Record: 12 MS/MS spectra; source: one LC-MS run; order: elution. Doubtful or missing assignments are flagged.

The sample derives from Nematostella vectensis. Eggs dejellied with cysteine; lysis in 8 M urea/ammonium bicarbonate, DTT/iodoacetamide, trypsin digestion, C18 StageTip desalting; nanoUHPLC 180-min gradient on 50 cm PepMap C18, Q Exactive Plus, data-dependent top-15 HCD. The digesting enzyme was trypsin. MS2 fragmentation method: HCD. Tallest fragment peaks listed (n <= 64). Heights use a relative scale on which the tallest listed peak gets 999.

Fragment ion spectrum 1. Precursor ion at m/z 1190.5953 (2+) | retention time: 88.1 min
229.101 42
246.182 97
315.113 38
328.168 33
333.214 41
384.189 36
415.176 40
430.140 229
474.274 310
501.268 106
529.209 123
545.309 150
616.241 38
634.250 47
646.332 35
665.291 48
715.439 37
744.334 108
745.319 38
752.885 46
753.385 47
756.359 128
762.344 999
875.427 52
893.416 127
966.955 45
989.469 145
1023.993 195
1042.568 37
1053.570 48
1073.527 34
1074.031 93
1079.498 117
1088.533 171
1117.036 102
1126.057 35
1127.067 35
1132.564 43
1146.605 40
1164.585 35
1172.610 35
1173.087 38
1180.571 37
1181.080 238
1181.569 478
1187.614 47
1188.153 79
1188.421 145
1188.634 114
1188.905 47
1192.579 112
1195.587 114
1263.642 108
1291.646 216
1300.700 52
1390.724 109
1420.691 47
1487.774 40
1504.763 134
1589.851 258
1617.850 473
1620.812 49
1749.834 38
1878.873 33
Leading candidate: FREWHHWLVVNIPGC(+57.02)DVSK selected as M+1 [99%]
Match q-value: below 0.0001 | Protein's organism: Nematostella vectensis | Neutral mass: 2379.176 Da (M+1 peak)
Assigned peaks:
- 762.344: y_7
- 1181.569: precursor-NH3++
- 1617.850: b_12
- 1589.851: a_12
- 1181.080: precursor-H2O++
- 430.140: internal PGC(+57.02)D
- 1291.646: b_9
- 1023.993: b_16++
- 1088.533: y_10
- 989.469: y_9
- 1504.763: b_11
- 756.359: b_5
- 893.416: b_6
- 529.209: internal PGC(+57.02)DV
- 1079.498: b_7
- 1192.579: b_8
- 1390.724: b_10
- 744.334: y_7-H2O
- 1117.036: b_18++
- 1074.031: b_17++ isotope
- 1300.700: y_12
- 875.427: y_8
- 665.291: y_6
- 753.385: b_11++ isotope
- 1187.614: y_11
- 752.885: b_11++
- 333.214: y_3
- 616.241: internal PGC(+57.02)DVS
- 315.113: internal PGC(+57.02)
- 745.319: y_7-NH3
- 1164.585: a_8
- 646.332: b_9++
- 1073.527: b_17++

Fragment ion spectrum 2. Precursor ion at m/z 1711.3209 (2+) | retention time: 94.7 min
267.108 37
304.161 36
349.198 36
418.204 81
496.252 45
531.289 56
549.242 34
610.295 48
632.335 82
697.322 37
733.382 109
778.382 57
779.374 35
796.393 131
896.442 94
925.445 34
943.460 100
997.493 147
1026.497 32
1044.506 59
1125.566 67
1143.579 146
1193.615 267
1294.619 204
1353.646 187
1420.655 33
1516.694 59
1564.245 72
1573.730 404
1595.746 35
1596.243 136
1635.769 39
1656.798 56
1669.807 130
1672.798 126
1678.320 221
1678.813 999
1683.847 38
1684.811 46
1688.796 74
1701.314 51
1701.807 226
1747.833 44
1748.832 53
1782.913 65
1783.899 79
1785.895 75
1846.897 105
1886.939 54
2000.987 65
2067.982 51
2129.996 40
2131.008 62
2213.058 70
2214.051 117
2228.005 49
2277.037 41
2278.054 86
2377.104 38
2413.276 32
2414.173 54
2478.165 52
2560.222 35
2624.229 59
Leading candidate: TKHENSVFTVM(+15.99)ENTLVGYC(+57.02)PVTYTTLNER selected as M+2 [98%]
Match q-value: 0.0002 | Protein's organism: Nematostella vectensis | Neutral mass: 3420.627 Da (M+2 peak)
Assigned peaks:
- 1678.813: precursor-CH4SO++ isotope
- 1573.730: y_13
- 1193.615: y_10
- 1701.807: precursor-NH3++
- 1678.320: precursor-CH4SO++
- 1353.646: y_11
- 997.493: y_8
- 1143.579: b_10
- 1596.243: y_27++ isotope
- 796.393: b_7
- 1672.798: y_14
- 2214.051: y_19-CH4SO isotope
- 733.382: y_6
- 1846.897: b_16
- 943.460: b_8
- 896.442: y_7
- 2278.054: y_19 isotope
- 632.335: y_5
- 418.204: y_3
- 1785.895: y_15
- 2213.058: y_19-CH4SO
- 1125.566: b_10-H2O
- 2000.987: y_17
- 2131.008: y_18 isotope
- 1044.506: b_9
- 2624.229: y_22
- 1516.694: y_12
- 778.382: b_7-H2O
- 531.289: y_4
- 1886.939: y_16
- 1748.832: b_15 isotope
- 1701.314: precursor-H2O++
- 610.295: b_5
- 496.252: b_4
- 1747.833: b_15
- 2277.037: y_19
- 2129.996: y_18
- 697.322: b_6
- 267.108: internal HE
- 304.161: y_2
- 349.198: b_3-H2O
- 1595.746: y_27++
- 2560.222: y_22-CH4SO
- 779.374: b_7-NH3
- 925.445: b_8-H2O
- 1026.497: b_9-H2O

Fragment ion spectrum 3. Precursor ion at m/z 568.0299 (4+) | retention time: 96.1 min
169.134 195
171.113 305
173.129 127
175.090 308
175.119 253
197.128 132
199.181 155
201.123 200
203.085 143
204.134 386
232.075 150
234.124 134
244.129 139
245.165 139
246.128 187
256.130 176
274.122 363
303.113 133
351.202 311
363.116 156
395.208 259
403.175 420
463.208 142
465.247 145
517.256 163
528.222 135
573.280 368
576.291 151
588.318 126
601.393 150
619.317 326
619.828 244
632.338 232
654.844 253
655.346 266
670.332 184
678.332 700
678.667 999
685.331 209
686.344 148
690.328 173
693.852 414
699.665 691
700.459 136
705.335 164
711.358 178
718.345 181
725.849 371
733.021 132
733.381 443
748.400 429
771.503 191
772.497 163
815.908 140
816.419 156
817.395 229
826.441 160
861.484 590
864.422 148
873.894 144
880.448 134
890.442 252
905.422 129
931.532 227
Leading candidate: AVMRDPFAM(+15.99)RPFFGYNFGK selected as M+2 [98%]
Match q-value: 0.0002 | Neutral mass: 2268.090 Da (M+2 peak)
Assigned peaks:
- 699.665: y_17+++
- 403.175: internal MRD
- 693.852: y_12-CH4SO++
- 204.134: y_2
- 725.849: y_12++
- 573.280: b_5
- 351.202: y_3
- 171.113: b_2
- 817.395: b_7
- 685.331: y_6
- 670.332: b_6
- 718.345: b_12++
- 690.328: y_11++
- 465.247: y_4
- 905.422: y_15++

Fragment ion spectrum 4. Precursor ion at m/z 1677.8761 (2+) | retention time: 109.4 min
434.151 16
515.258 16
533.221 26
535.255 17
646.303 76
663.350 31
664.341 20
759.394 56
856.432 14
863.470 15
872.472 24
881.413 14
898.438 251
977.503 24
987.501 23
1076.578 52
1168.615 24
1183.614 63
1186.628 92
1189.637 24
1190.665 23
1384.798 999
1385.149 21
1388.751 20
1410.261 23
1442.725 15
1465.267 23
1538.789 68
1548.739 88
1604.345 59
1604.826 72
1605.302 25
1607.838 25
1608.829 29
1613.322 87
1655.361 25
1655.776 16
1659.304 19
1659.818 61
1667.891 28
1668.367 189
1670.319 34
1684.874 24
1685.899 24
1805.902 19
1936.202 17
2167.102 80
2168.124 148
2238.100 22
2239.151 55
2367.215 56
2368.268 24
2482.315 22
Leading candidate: MAC(+57.02)AVLLLDKAPTFHHMQVLVNTVKQEMK selected as M+2 [98%]
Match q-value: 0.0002 | Protein's organism: Nematostella vectensis | Neutral mass: 3353.738 Da (M+2 peak)
Assigned peaks:
- 1668.367: precursor-NH3++
- 1186.628: b_11
- 2167.102: y_18
- 646.303: b_6
- 1183.614: y_20++
- 759.394: b_7
- 1076.578: y_9
- 663.350: y_5
- 1667.891: precursor-H2O++
- 533.221: b_5
- 977.503: y_8
- 1168.615: b_11-H2O
- 872.472: b_8
- 1684.874: y_14
- 987.501: b_9
- 1465.267: b_26-NH3++
- 1805.902: b_16
- 535.255: y_4
- 434.151: b_4
- 863.470: y_7

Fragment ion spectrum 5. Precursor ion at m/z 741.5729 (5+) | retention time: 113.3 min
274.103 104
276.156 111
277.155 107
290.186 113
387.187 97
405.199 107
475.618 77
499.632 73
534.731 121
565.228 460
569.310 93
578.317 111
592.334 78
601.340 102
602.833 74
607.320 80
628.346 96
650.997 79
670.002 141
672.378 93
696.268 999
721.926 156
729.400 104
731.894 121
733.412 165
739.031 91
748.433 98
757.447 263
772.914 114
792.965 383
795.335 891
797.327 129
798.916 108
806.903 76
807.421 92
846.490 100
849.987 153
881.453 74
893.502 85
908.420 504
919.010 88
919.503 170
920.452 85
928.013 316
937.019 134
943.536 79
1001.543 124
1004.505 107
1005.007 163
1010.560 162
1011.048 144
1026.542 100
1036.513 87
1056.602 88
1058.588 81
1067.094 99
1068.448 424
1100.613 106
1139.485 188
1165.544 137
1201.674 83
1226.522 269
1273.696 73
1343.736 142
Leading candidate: LKPAFIRPFGTITAANSSFLTDGASAC(+57.02)LVMC(+57.02)EEK selected as M+1 [99%]
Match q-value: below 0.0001 | Protein's organism: Nematostella vectensis | Neutral mass: 3702.828 Da (M+1 peak)
Assigned peaks:
- 696.268: y_5
- 795.335: y_6
- 908.420: y_7
- 565.228: y_4
- 1068.448: y_8
- 792.965: b_15++
- 928.013: b_18-H2O++
- 1226.522: y_10
- 757.447: b_14++
- 1139.485: y_9
- 1010.560: b_19++
- 721.926: b_13++
- 849.987: b_16++
- 937.019: b_18++
- 1001.543: b_19-H2O++
- 534.731: y_8++
- 276.156: y_2
- 405.199: y_3
- 274.103: internal TDG
- 1067.094: b_20++
- 387.187: y_3-H2O
- 893.502: b_17++
- 1058.588: b_20-NH3++

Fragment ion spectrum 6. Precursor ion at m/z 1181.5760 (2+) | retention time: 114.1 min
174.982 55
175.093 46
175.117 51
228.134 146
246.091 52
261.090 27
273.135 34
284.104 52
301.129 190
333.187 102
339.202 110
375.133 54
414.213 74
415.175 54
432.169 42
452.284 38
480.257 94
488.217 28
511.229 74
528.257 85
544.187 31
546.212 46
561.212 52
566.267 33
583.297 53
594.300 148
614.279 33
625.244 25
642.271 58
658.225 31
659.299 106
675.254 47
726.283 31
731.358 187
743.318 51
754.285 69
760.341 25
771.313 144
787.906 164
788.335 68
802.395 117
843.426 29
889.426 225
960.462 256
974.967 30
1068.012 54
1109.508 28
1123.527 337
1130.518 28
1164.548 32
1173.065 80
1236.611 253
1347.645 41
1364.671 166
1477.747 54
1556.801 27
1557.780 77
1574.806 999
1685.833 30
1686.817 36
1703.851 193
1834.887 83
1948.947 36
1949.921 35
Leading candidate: LNWNMEPLQLYASAHNFGTR [75%]
Neutral mass: 2361.137 Da
Assigned peaks:
- 1574.806: y_14
- 1123.527: y_10
- 960.462: y_9
- 1236.611: y_11
- 889.426: y_8
- 1703.851: y_15
- 301.129: internal NW
- 731.358: y_6
- 1364.671: y_12
- 787.906: y_14++
- 594.300: y_5
- 228.134: b_2
- 771.313: b_6-NH3
- 802.395: y_7
- 339.202: internal PLQ
- 659.299: b_5
- 333.187: y_3
- 480.257: y_4
- 528.257: b_4
- 1834.887: y_16
- 1173.065: precursor-NH3++
- 1557.780: y_14-NH3
- 511.229: b_4-NH3
- 414.213: b_3
- 788.335: b_6
- 642.271: b_5-NH3
- 1068.012: y_18++
- 375.133: internal NME
- 1477.747: y_13
- 415.175: internal NWN
- 246.091: internal NM
- 561.212: internal WNME
- 175.117: y_1
- 546.212: internal NWNM
- 432.169: internal WNM
- 1347.645: y_12-NH3
- 452.284: internal PLQL
- 1948.947: y_17
- 1686.817: y_15-NH3
- 273.135: internal NW-CO
- 1685.833: y_15-H2O
- 974.967: y_17++
- 843.426: y_15-H2O++
- 1109.508: b_9-NH3
- 1556.801: y_14-H2O
- 261.090: internal ME
- 760.341: a_6

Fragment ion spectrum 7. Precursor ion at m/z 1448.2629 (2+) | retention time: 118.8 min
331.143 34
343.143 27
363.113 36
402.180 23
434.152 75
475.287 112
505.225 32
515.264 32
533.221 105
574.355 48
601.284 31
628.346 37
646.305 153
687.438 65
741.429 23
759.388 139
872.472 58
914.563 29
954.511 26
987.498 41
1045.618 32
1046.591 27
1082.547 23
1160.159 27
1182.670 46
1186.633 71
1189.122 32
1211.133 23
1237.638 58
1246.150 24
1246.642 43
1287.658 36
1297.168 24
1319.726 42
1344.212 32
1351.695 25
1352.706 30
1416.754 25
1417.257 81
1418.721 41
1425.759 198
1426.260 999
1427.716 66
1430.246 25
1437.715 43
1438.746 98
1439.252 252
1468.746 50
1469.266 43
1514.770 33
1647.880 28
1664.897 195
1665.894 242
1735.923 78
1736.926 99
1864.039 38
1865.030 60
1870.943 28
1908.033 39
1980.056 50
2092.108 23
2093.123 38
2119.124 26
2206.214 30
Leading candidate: MAC(+57.02)AVLLLDKAPTFHHM(+15.99)QVLVNTVK(+43.01) [40%]
Neutral mass: 2894.511 Da
Assigned peaks:
- 1439.252: precursor-H2O++
- 646.305: b_6
- 759.388: b_7
- 533.221: b_5
- 434.152: b_4
- 1186.633: b_11
- 872.472: b_8
- 987.498: b_9
- 363.113: b_3
- 331.143: internal C(+57.02)AV
- 1514.770: b_14-NH3
- 505.225: a_5
- 2119.124: y_18-H2O
- 402.180: internal AC(+57.02)AV

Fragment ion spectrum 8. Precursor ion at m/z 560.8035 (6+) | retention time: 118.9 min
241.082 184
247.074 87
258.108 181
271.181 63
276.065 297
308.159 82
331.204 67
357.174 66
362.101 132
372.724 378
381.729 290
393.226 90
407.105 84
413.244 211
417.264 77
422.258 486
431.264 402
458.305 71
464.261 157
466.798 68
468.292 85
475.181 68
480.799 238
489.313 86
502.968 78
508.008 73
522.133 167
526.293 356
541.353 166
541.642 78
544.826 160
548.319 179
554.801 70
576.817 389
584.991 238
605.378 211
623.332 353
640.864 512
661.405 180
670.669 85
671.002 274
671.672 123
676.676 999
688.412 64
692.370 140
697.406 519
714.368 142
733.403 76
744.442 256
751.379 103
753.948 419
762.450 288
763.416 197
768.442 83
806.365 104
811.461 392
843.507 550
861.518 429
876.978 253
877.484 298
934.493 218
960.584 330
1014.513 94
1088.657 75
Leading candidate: (+27.99)-VTLAHLTVVQELC(+57.02)DMDLLKTPEHFPIRR [25%]
Neutral mass: 3358.777 Da
Assigned peaks:
- 676.676: y_16+++
- 697.406: y_11++
- 640.864: y_10++
- 753.948: y_12++
- 811.461: y_13++
- 576.817: y_9++
- 526.293: y_8++
- 623.332: y_15+++
- 877.484: y_14++ isotope
- 876.978: y_14++
- 584.991: y_14+++
- 934.493: y_15++
- 413.244: b_4
- 522.133: internal C(+57.02)DMD
- 541.353: y_4
- 714.368: y_17+++
- 362.101: internal DMD
- 1014.513: y_16++
- 407.105: internal C(+57.02)DM
- 502.968: y_12+++
- 475.181: internal DMDL
- 357.174: internal VQE
- 271.181: y_4++

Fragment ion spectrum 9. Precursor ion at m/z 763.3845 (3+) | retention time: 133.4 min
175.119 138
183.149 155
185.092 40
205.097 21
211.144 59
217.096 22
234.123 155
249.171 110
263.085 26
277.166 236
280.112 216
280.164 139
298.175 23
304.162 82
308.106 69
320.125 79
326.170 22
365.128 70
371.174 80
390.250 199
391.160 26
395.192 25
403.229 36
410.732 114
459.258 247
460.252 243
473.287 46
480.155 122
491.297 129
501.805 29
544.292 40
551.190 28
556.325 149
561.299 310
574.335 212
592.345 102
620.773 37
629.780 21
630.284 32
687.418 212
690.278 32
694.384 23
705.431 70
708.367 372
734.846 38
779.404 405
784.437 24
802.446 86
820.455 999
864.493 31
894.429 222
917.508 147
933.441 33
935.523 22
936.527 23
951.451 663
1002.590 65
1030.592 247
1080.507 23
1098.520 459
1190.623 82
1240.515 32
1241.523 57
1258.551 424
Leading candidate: (+26.02)-LHLTTIDPIC(+57.02)FGDAFTGVER [85%]
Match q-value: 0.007 | Protein's organism: Nematostella vectensis | Neutral mass: 2287.132 Da
Assigned peaks:
- 820.455: b_7
- 951.451: y_9
- 1098.520: y_10
- 1258.551: y_11
- 779.404: y_7
- 708.367: y_6
- 561.299: y_5
- 1030.592: b_9
- 459.258: b_8++
- 460.252: y_4
- 277.166: b_2
- 894.429: y_8
- 280.112: internal C(+57.02)F-CO
- 574.335: b_5-H2O
- 687.418: b_6-H2O
- 390.250: b_3
- 183.149: internal PI-CO
- 917.508: b_8
- 175.119: y_1
- 491.297: b_4
- 480.155: internal C(+57.02)FGD
- 410.732: b_7++
- 249.171: a_2
- 592.345: b_5
- 802.446: b_7-H2O
- 1190.623: b_10
- 304.162: y_2
- 371.174: internal PIC(+57.02)
- 320.125: internal FGD
- 705.431: b_6
- 365.128: internal C(+57.02)FG
- 308.106: internal C(+57.02)F
- 211.144: internal PI
- 1241.523: y_11-NH3
- 473.287: b_4-H2O
- 734.846: y_13++
- 620.773: y_11-H2O++
- 403.229: y_3
- 933.441: y_9-H2O
- 630.284: y_11++ isotope
- 391.160: internal FGDA
- 1080.507: y_10-H2O
- 326.170: internal IDP
- 629.780: y_11++
- 205.097: internal FG

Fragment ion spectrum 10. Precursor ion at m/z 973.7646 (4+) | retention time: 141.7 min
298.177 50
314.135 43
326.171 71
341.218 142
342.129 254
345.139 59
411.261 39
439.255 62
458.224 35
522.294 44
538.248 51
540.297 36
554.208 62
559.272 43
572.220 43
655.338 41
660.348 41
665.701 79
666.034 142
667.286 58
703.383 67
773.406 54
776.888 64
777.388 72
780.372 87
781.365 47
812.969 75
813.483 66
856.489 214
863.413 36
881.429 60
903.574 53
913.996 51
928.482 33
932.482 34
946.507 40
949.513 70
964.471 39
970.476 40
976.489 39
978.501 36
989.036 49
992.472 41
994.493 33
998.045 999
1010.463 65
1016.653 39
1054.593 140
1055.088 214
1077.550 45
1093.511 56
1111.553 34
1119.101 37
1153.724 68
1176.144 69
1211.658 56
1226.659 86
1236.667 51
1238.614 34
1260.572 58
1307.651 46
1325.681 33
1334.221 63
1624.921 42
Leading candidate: ETPDEPVEITITLTNELPADSPTC(+57.02)LHLFNIILKR selected as M+2 [90%]
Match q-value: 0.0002 | Neutral mass: 3891.029 Da (M+2 peak)
Assigned peaks:
- 998.045: y_17++
- 342.129: internal PDE
- 856.489: y_14++
- 1055.088: y_18++ isotope
- 666.034: y_17+++ isotope
- 341.218: internal NII
- 1054.593: y_18++
- 1226.659: y_21++
- 665.701: y_17+++
- 812.969: y_13++
- 326.171: internal EPV
- 949.513: y_16++
- 1176.144: y_20++
- 1153.724: y_9
- 703.383: y_18+++
- 1010.463: b_9
- 554.208: b_5-H2O
- 439.255: internal PVEI
- 345.139: internal TNE
- 1093.511: b_10-H2O
- 903.574: y_7
- 913.996: y_15++
- 538.248: internal PDEPV
- 989.036: y_17-H2O++
- 1307.651: b_12-H2O
- 572.220: b_5
- 314.135: internal TPD
- 1624.921: y_13
- 992.472: b_9-H2O
- 1016.653: y_8
- 1119.101: y_19++
- 540.297: internal PVEIT
- 458.224: internal LTNE

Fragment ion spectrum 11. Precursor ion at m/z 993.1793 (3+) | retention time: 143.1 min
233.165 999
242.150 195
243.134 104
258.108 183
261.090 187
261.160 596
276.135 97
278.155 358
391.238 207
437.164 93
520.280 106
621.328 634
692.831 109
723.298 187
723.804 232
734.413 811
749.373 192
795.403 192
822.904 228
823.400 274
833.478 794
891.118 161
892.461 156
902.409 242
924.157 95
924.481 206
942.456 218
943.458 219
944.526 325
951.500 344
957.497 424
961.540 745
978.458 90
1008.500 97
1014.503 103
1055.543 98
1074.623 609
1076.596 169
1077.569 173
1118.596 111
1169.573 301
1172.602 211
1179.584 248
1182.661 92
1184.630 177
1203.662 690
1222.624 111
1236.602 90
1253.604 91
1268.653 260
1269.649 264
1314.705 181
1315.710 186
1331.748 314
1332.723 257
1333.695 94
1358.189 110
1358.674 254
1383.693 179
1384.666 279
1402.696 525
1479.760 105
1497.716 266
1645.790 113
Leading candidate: FLMEQGVHLNVDNFQELQVITELMK selected as M+2 [95%]
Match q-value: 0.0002 | Protein's organism: Nematostella vectensis | Neutral mass: 2976.516 Da (M+2 peak)
Assigned peaks:
- 233.165: a_2
- 734.413: y_6
- 833.478: y_7
- 961.540: y_8
- 1203.662: y_10
- 621.328: y_5
- 1074.623: y_9
- 261.160: b_2
- 278.155: y_2
- 944.526: y_8-NH3
- 1331.748: y_11
- 1169.573: b_10
- 823.400: b_14++ isotope
- 1497.716: b_13
- 1269.649: b_11 isotope
- 1268.653: b_11
- 822.904: b_14++
- 943.458: b_8 isotope
- 942.456: b_8
- 391.238: y_3
- 242.150: internal LQ
- 749.373: b_13++
- 261.090: internal ME
- 1315.710: y_11-NH3 isotope
- 258.108: internal EQ
- 1314.705: y_11-NH3
- 1383.693: b_12
- 1077.569: y_18-NH3++
- 1358.189: y_23++
- 520.280: y_4
- 243.134: internal EL
- 1055.543: b_9
- 276.135: internal FQ

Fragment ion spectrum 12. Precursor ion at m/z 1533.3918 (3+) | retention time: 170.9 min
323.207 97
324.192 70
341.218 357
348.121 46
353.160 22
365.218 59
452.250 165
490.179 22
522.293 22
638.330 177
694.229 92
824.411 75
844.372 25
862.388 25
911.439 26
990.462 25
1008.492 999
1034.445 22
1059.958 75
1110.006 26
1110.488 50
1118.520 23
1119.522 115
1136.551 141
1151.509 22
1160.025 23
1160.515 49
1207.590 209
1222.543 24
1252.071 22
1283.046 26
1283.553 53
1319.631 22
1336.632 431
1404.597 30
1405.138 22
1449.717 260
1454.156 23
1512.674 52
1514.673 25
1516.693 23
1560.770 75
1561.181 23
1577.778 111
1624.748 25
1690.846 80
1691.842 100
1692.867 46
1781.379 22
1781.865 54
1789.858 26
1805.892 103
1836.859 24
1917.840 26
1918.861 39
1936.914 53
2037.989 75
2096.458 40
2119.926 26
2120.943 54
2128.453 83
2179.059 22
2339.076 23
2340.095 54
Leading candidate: QLVPTMC(+57.02)GM(+15.99)PLN(+0.98)MHLISSMVSDVTMDLQIEAQPSWWSFAK selected as M+2 [70%]; alternatively QLVPTMC(+57.02)GM(+15.99)PLNMHLISSMVSDVTMDLQIEAQPSWWSFAK selected as M+3 [10%]; alternatively QLVPTM(+15.99)C(+57.02)GMPLNMHLISSMVSDVTMDLQIEAQPSWWSFAK selected as M+3 [10%]
Protein's organism: Nematostella vectensis | Neutral mass: 4597.154 Da (M+2 peak)
Assigned peaks, taking the likeliest candidate:
- 1008.492: y_8
- 1336.632: y_11
- 341.218: b_3
- 1449.717: y_12
- 1207.590: y_10
- 638.330: y_5
- 452.250: y_4
- 1136.551: y_9
- 1119.522: y_9-NH3
- 1577.778: y_13
- 1805.892: y_15
- 1691.842: y_14 isotope
- 323.207: b_3-H2O
- 2128.453: y_37++
- 1690.846: y_14
- 2037.989: y_17
- 824.411: y_6
- 324.192: b_3-NH3
- 365.218: y_3
- 2340.095: y_20 isotope
- 1781.865: y_31++
- 1936.914: y_16
- 348.121: internal TMD
- 911.439: y_7
- 862.388: b_15-NH3++
- 1836.859: b_16-NH3
- 2339.076: y_20
- 1034.445: b_9
- 522.293: b_5-NH3
- 490.179: internal PTMC(+57.02)